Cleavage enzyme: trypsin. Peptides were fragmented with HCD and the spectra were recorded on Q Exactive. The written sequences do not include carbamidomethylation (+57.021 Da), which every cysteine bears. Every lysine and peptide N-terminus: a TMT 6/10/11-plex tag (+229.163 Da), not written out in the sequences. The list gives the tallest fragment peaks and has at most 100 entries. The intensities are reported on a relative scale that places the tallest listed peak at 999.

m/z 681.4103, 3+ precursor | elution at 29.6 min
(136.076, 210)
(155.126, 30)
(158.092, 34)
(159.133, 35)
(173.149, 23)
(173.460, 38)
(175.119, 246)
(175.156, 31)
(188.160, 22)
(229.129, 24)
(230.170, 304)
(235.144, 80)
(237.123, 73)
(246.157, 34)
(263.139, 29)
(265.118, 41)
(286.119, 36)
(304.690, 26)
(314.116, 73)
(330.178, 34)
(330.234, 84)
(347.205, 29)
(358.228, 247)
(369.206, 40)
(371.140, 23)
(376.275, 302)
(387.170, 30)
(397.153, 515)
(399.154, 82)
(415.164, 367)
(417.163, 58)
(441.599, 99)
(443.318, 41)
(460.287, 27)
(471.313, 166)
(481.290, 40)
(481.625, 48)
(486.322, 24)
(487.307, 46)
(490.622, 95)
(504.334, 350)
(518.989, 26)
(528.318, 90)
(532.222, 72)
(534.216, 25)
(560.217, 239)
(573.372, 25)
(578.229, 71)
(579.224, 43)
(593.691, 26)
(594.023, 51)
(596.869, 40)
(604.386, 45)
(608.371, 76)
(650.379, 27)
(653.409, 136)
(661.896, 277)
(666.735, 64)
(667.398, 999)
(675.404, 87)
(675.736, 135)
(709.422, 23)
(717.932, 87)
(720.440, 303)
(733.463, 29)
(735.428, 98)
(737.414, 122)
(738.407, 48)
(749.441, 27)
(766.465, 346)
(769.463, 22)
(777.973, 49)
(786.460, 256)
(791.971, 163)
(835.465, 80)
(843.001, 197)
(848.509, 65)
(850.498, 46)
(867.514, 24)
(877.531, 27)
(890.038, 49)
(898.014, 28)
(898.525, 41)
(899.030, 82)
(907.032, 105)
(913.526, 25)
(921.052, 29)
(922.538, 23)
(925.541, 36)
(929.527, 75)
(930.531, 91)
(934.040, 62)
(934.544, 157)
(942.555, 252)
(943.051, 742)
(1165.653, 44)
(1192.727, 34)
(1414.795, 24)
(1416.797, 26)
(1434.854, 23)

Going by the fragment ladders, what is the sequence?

The precursor ion at m/z 681.4103 carries charge 3+, so its neutral mass is 2041.209 Da.

Start at 19.018 (water plus a proton) and follow the y series from the C-terminus:
y1 175.119: +156.101 = R
y2 246.157: +71.038 = A
y3 347.205: +101.048 = T
y4 460.287: +113.082 = L/I
y5 573.372: +113.085 = L/I
y6 720.440: +147.068 = F
y7 835.465: +115.025 = D
y8 1192.727: +357.262 = K(+229.16)
y10 1434.854: +242.127 = a mass that would fit E + L/I
Step from the final y ion to the whole peptide (MH+): 607.36 = a gap (residues unknown)

b fragments, read from the N-terminus, starting with one proton (1.007):
b1 358.228: +357.221 = Q with the terminal +229.16
b2 471.313: +113.085 = L/I
b3 608.371: +137.058 = H
b4 737.414: +129.043 = E
b5 850.498: +113.084 = L/I

Spectrum assigned to QIHEIKDFLLTAR (calc. 2041.209 Da). Telling L from I takes more than these masses.

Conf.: 99%
Annotated peaks:
175.119 y1
246.157 y2
347.205 y3
460.287 y4
573.372 y5
720.440 y6
835.465 y7
1192.727 y8
596.869 y8++
653.409 y9++
1434.854 y10
717.932 y10++
786.460 y11++
843.001 y12++
358.228 b1
471.313 b2
608.371 b3
304.690 b3++
737.414 b4
369.206 b4++
850.498 b5
604.386 b6++
661.896 b7++
735.428 b8++
791.971 b9++
848.509 b10++
899.030 b11++
158.092 y1-NH3
229.129 y2-NH3
330.178 y3-NH3
709.422 y10-NH3++
890.038 b11-H2O++
925.541 b12-H2O++
330.234 a1
443.318 a2
675.404 prec-H2O+++
675.736 prec-NH3+++
230.170 whole tag